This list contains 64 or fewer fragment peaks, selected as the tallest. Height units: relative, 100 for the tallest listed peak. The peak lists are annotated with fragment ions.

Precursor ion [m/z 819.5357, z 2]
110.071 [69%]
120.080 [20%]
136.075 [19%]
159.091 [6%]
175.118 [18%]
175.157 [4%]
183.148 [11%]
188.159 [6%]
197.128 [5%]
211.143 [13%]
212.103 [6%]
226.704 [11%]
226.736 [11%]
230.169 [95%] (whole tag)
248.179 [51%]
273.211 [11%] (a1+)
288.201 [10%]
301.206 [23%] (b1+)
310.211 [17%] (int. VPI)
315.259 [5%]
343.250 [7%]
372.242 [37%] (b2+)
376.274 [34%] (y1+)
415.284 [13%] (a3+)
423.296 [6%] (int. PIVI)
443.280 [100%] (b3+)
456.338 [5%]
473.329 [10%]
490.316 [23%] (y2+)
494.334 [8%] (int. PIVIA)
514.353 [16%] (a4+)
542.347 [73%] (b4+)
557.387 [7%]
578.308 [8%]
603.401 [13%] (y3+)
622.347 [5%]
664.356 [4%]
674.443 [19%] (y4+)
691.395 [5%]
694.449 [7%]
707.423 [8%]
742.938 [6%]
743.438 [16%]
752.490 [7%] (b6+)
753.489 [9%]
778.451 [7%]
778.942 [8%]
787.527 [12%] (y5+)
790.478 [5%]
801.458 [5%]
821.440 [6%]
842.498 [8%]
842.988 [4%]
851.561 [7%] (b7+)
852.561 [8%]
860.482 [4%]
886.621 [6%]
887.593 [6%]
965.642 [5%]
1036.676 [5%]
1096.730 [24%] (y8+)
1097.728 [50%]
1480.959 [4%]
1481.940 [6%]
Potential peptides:
1. (tmt)-AAAVPIVIAINK(tmt) - high
Modified residues: a TMT 6/10/11-plex tag on the N-terminus and a TMT 6/10/11-plex tag on K12
Chemical formula: C71[13C]8H138N16[15N]2O18
Intensity explained: 52%
Bond coverage: 10 of 11
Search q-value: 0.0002
Observed mass: 1637.057 Da
Residues whose order the peaks leave open: P5-I6

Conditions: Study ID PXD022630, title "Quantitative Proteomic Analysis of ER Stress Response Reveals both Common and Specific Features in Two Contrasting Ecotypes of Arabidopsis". Organism(s): Arabidopsis thaliana. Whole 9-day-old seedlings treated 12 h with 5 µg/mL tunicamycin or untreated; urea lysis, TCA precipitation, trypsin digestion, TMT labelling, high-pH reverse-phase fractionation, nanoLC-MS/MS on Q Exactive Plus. Sample details: material: whole seedlings. The digesting enzyme was trypsin. Precursors were fragmented using HCD.